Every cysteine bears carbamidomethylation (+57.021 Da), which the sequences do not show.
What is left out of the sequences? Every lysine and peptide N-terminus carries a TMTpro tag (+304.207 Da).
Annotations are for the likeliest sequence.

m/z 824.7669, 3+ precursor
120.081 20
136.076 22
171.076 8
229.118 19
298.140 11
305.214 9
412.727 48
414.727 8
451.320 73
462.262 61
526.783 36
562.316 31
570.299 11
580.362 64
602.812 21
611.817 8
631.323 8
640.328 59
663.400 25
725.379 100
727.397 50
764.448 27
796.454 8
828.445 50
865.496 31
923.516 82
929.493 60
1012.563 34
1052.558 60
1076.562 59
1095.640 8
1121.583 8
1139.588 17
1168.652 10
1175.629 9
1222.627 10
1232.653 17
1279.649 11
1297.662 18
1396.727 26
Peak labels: y1 +K (451.32) | y2 +E (580.36) | y3 +M[Oxidation] (727.40) | y4 +T (828.45) | y4^2 (414.73) | y5 +T (929.49) | y6 +F (1076.56) | y7 +V (1175.63) | y8 +G (1232.65) | b3 +GAE (562.32) | b4 +Y (725.38) | b6 +VV (923.52) | b7 +E (1052.56) | b8 +S (1139.59) | b10 +TG (1297.66) | b11 +V (1396.73) | y3-64 (663.40) | y4-64 (764.45) | y5-64 (865.50) | y6-64 (1012.56) | y8-64 (1168.65) | b8-18 (1121.58) | b9-18 (1222.63) | b10-18 (1279.65) | internal VE (229.12) | immonium F (120.08) | immonium Y (136.08) | intact tag (305.21)
Top hit: GAEYVVESTGVFTTM[Oxidation]EK
Chance of being right: 99%
Formula: C97[13C]14H176N20[15N]4O36S
Bonds covered: 13 of 16
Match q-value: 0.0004
Termini: one end was not made by the enzyme

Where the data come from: The sample was sourced from Mus musculus. The protease used was trypsin. How were the ions fragmented? By HCD.